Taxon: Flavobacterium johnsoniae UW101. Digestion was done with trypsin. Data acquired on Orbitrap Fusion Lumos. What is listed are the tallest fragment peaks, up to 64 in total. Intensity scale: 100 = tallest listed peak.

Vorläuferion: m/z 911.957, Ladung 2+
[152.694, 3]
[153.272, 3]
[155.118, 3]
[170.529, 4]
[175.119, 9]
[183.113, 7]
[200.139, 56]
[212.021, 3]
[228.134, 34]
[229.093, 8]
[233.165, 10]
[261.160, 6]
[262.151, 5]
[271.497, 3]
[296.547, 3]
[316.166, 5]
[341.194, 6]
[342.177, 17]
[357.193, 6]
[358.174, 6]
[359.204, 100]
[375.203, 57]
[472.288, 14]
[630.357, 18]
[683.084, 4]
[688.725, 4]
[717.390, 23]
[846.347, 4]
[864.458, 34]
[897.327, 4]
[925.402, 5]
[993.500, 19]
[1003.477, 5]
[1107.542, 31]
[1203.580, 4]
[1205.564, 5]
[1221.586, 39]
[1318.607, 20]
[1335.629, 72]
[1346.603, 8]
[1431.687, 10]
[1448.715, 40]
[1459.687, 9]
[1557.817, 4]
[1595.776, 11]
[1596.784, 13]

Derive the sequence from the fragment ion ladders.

For precursor m/z 911.957 and charge 2+: neutral mass 1821.899 Da.

For the y series, read from the C-terminus and start from water plus a proton (19.018):
y1 175.119: +156.101 = R
y2 262.151: +87.032 = S
y3 359.204: +97.053 = P
y4 472.288: +113.084 = L/I
y6 630.357: +158.069 = tentatively A + S, or G + T, order unknown
y7 717.390: +87.033 = S
y8 864.458: +147.068 = F
y9 993.500: +129.042 = E
y10 1107.542: +114.042 = N
y11 1221.586: +114.044 = N
y12 1335.629: +114.043 = N
y13 1448.715: +113.086 = L/I
y14 1595.776: +147.061 = F
From the final y ion to the full peptide (MH+): 227.13 = tentatively A + R, or L/I + N, or Q + V, order unknown

b fragments, read from the N-terminus, starting with one proton (1.007):
b2 228.134: +227.127 = tentatively A + R, or L/I + N, or Q + V, order unknown
b3 375.203: +147.069 = F

That gives {227.127}FLNNNEFS{158.069}LPSR; these steps do not settle the rest. L is written for L/I.

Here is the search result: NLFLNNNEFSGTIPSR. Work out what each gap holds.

227.127 Da is NL, whose residues add up to 227.127.
158.069 Da is GT, whose residues add up to 158.069.
The whole peptide comes to 1821.901 Da, against 1821.899 measured.

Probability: 99%
Matched peaks:
m/z 175.119: y1
m/z 262.151: y2
m/z 359.204: y3
m/z 472.288: y4
m/z 630.357: y6
m/z 717.390: y7
m/z 864.458: y8
m/z 993.500: y9
m/z 1107.542: y10
m/z 1221.586: y11
m/z 1335.629: y12
m/z 1448.715: y13
m/z 1595.776: y14
m/z 228.134: b2
m/z 375.203: b3
m/z 341.194: y3-H2O
m/z 342.177: y3-NH3
m/z 1203.580: y11-H2O
m/z 1318.607: y12-NH3
m/z 1431.687: y13-NH3
m/z 357.193: b3-H2O
m/z 358.174: b3-NH3
m/z 200.139: a2
m/z 229.093: NN internal
m/z 233.165: LF-CO internal
m/z 261.160: LF internal
m/z 1596.784: y14 13C